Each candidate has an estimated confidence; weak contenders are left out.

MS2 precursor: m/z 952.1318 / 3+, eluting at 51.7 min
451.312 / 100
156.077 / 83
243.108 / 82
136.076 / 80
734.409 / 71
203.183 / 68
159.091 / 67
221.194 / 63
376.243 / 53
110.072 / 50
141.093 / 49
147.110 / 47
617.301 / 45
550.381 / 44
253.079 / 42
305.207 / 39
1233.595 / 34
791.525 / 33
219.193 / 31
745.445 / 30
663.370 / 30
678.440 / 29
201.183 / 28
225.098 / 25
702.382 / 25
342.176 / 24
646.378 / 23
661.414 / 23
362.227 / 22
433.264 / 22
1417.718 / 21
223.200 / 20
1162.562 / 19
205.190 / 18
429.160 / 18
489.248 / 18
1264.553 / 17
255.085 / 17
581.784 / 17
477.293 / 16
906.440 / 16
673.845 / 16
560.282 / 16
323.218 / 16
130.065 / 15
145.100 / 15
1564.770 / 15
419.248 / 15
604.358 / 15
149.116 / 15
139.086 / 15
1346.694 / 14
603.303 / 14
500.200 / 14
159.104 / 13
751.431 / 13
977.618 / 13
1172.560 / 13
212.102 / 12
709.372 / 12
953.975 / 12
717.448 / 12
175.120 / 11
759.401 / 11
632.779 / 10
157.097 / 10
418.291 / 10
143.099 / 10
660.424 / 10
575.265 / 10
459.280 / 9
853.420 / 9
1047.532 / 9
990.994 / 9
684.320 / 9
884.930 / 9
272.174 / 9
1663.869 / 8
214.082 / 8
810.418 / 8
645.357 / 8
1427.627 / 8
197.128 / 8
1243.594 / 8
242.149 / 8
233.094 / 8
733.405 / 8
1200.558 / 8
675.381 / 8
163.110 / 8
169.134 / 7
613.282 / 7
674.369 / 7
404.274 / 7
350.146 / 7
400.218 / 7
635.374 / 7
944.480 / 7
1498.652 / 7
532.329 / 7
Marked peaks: y1 at 451.312; y2 at 550.381; y3 at 678.440; y4 at 791.525; y5 at 977.618; y11 2+ at 853.420; b1 at 362.227; b2 at 419.248; b4 at 702.382; b5 at 759.401; b6 at 906.440; b9 at 1264.553; b10 at 1427.627; b11 at 1498.652; y3-NH3 at 661.414; b9-CH4SO at 1200.558; Imm-Y at 136.076; Imm-W at 159.091
Top candidate: (itraq8)-GGPWGM(ox)NEDYATDYWLQVK(itraq8) - very high
Elemental formula: C116[13C]14H188N30[15N]2O38S
Error: -5.5 ppm
Matched intensity: 24%
Source protein: lysozyme (C7M84_005192, Q20AT0)
Location: 109-127
Observed mass: 2853.374 Da
Termini: one end was not made by the enzyme
Order not fixed by the main ion series: P3-W4, N7-E8, T12-Y14

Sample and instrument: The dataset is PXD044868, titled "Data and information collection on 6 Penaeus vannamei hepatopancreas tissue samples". organism=Penaeus vannamei. Shrimp (Penaeus vannamei) were injected with dsRNA against interferon regulatory factor (PvIRF) or control EGFP dsRNA, then infected with white spot syndrome virus 12 h later. Hepatopancreas was collected 12 h after infection, pooled into three subgroups per group, and profiled by iTRAQ quantitative proteomics. Sample details: material: hepatopancreas; treatment: white spot syndrome virus infection; time: 12 h post infection. Cleavage enzyme: trypsin. Acquired on Q Exactive HF.